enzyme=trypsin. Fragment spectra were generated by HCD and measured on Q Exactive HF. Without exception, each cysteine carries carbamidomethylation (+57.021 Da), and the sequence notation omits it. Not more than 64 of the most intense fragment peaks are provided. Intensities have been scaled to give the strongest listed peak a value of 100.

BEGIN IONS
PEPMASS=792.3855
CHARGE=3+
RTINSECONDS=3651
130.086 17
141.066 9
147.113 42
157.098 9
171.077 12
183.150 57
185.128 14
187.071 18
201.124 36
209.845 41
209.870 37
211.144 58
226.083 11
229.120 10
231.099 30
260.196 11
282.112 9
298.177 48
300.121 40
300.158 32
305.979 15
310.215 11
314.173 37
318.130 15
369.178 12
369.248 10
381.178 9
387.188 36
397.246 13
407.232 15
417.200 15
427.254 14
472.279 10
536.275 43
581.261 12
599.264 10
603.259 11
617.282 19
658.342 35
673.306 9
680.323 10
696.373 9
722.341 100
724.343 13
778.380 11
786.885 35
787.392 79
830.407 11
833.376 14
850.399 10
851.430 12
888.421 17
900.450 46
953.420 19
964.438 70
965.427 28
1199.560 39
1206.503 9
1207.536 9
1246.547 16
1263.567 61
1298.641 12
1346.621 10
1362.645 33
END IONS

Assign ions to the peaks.
147.113 is y1 | 260.196 is y2 | 407.232 is y3 | 536.275 is y4 | 722.341 is y6 | 850.399 is y7 | 964.438 is y8 | 1263.567 is y11 | 1362.645 is y12 | 786.885 is y14^2 | 830.407 is y15^2 | 187.071 is b2 | 300.158 is b3 | 387.188 is b4 | 617.282 is b6 | 130.086 is y1-17 | 472.279 is y4-64 | 658.342 is y6-64 | 833.376 is y7-17 | 1199.560 is y11-64 | 1246.547 is y11-17 | 1298.641 is y12-64 | 673.306 is y12-17^2 | 778.380 is y14-17^2 | 369.178 is b4-18 | 599.264 is b6-18 | 298.177 is int SPI | 300.121 is int STE-18 | 310.215 is int PIV | 318.130 is int STE | 397.246 is int VSPI | 417.200 is int DIST

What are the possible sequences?
ADISTEVSPIVGNQNQGEEM[Oxidation]IK 0.99